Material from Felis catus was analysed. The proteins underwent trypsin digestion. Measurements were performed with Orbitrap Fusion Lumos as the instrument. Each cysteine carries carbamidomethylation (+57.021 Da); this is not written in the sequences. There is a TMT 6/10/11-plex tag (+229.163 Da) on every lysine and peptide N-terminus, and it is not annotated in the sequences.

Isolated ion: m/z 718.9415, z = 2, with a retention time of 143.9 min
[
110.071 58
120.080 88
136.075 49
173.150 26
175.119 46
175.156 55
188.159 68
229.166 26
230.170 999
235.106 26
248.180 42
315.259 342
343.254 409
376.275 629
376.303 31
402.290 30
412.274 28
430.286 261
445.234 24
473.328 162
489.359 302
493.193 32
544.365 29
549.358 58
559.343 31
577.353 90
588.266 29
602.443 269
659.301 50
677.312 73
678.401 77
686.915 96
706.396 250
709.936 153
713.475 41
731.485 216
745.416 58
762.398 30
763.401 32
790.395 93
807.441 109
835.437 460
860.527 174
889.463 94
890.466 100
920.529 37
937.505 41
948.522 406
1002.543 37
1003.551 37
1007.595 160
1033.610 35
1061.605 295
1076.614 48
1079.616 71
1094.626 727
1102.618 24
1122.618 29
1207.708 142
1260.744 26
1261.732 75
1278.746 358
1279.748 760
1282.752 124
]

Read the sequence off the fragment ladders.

Precursor (2+) at m/z 718.9415: neutral mass 1435.868 Da.

y ladder, read from the C-terminal end, beginning with water plus a proton (19.018):
y1 376.275: +357.257 = K(+229.16)
y2 489.359: +113.084 = L/I
y3 602.443: +113.084 = L/I
y4 731.485: +129.042 = E
y5 860.527: +129.042 = E
y6 1007.595: +147.068 = F
y7 1094.626: +87.031 = S
Spacing between the final y ion and MH+: 342.25 = L/I with the terminal +229.16

Here is the b series, read from the N-terminus and starting from a proton (1.007):
b1 343.254: +342.247 = L/I with the terminal +229.16
b2 430.286: +87.032 = S
b3 577.353: +147.067 = F
b4 706.396: +129.043 = E
b5 835.437: +129.041 = E
b6 948.522: +113.085 = L/I
b7 1061.605: +113.083 = L/I
What is left from the last b ion to MH+ less water: 357.26 = K(+229.16)

The peptide assignment is ISFEELLK, for which the calculated mass is 1435.869 Da. Caveat: nothing in these steps tells L from I.

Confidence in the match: 0.99
Peak annotations:
y1: 376.275
y2: 489.359
y3: 602.443
y4: 731.485
y5: 860.527
y6: 1007.595
y7: 1094.626
b1: 343.254
b2: 430.286
b3: 577.353
b4: 706.396
b5: 835.437
b6: 948.522
b7: 1061.605
y4-H2O: 713.475
y7-H2O: 1076.614
b2-H2O: 412.274
b3-H2O: 559.343
a1: 315.259
a2: 402.290
a3: 549.358
a4: 678.401
a5: 807.441
a6: 920.529
a7: 1033.610
precursor-H2O 2+: 709.936
internal-SF: 235.106
internal-SFEE: 493.193
F immonium: 120.080
intact tag: 230.170